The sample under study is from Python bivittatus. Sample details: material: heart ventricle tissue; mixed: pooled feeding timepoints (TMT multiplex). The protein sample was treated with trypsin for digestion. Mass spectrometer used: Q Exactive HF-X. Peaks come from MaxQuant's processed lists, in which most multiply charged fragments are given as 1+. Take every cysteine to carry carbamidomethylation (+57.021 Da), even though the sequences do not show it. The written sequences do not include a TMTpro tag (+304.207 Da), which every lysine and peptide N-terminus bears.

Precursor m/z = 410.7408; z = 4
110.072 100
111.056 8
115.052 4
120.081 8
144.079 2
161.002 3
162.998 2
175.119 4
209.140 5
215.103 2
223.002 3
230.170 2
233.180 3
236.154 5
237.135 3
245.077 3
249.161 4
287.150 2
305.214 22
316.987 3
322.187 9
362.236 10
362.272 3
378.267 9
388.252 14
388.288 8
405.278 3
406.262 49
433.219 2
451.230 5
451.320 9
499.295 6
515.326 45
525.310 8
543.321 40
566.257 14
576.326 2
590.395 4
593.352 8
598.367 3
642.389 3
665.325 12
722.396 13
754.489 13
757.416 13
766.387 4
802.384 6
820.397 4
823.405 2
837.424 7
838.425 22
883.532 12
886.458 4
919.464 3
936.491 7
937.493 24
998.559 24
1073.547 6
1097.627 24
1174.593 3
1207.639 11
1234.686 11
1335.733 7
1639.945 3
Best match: THVDEFRK
Assignment confidence: 99%
Chemical formula: C61[13C]14H120N16[15N]4O20
Monoisotopic mass: 1638.9339 Da
Error: +0.1 ppm
Matched intensity: 62%
Species: Python bivittatus
Neutral mass: 1638.934 Da
Matched peaks: imm H (110.07), imm F (120.08), internal HV-CO (209.14), internal VD (215.10), internal HV (237.14), internal DE (245.08), whole tag (305.21), a1 (378.27), b1 (406.26), internal EFR (433.22), y1 (451.32), a2 (515.33), b2-H2O (525.31), b2 (543.32), y2-NH3 (590.40), b3 (642.39), y3 (754.49), b4 (757.42), y4 (883.53), b5 (886.46), y5 (998.56), y6 (1097.63), y7 (1234.69), parent (1639.95)